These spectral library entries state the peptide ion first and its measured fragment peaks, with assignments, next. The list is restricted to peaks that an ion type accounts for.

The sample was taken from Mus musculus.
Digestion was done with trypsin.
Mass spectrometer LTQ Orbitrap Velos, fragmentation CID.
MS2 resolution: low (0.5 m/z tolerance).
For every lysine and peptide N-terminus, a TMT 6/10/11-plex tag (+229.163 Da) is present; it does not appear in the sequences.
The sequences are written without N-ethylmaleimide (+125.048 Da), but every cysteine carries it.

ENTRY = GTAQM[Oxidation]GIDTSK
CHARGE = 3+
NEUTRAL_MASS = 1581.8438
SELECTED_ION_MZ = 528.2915
- [367.66,7] = b5++
- [376.25,28] = y1
- [396.24,20] = b6++
- [452.75,71] = b7++
- [463.30,22] = y2
- [510.26,39] = b8++
- [522.30,100] = precursor-H2O+++
- [546.32,4] = y3-H2O
- [560.78,49] = b9++
- [564.41,12] = y3
- [595.31,33] = b10-H2O++
- [604.27,23] = b10++
- [661.35,24] = y4-H2O
- [679.34,43] = y4
- [680.27,6] = y4 13C
- [734.42,5] = b5
- [791.38,16] = b6
- [904.55,4] = b7
Confidence: 99%